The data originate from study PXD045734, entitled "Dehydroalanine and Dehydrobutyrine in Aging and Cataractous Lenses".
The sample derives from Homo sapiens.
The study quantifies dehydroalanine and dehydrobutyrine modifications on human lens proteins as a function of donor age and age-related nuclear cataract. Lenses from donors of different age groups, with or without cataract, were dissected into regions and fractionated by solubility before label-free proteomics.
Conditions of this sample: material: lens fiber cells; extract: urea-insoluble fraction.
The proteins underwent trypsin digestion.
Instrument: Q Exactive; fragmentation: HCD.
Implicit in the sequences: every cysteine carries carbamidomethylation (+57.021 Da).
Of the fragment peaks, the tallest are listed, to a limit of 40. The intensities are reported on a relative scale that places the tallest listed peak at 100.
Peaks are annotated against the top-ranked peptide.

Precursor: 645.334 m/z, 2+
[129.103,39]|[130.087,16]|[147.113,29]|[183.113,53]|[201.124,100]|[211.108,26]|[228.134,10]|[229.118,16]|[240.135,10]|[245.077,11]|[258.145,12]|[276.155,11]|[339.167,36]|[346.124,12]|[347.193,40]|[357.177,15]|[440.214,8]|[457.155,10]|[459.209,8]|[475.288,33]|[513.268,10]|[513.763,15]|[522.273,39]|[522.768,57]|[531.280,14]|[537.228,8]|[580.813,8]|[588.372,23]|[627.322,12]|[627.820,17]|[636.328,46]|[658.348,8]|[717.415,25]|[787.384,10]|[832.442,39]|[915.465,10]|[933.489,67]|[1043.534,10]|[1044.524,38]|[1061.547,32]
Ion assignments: y(1) +K at 147.113 | y(2) +E at 276.155 | y(3) +A at 347.193 | y(4) +K at 475.288 | y(5) +L at 588.372 | y(6) +E at 717.415 | y(7) +N[+0.9840] at 832.442 | y(8) +T at 933.489 | y(9) +Q at 1061.547 | y(9)++ at 531.280 | y(10)++ +V at 580.813 | b(2) +EV at 229.118 | b(3) +Q at 357.177 | y(1)-H2O at 129.103 | y(1)-NH3 at 130.087 | y(2)-H2O at 258.145 | y(9)-H2O at 1043.534 | y(9)-NH3 at 1044.524 | y(9)-H2O++ at 522.273 | y(9)-NH3++ at 522.768 | b(2)-H2O at 211.108 | b(3)-H2O at 339.167 | b(4)-H2O at 440.214 | a(2) at 201.124 | p-H2O++ at 636.328 | VQ internal at 228.134 | N[+0.9840]E internal at 245.077 | TN[+0.9840]E internal at 346.124 | TN[+0.9840]EL internal at 459.209
Interpretation: EVQTN[+0.9840]ELKAEK
Match confidence: 99%
Not ruled out: none
Chemical formula: C54H92N14O22; Protein match: Band 4.1-like protein 2 (EPB41L2, O43491); Position in protein: 196-206; Species: Homo sapiens; Order not fixed by the main ion series: none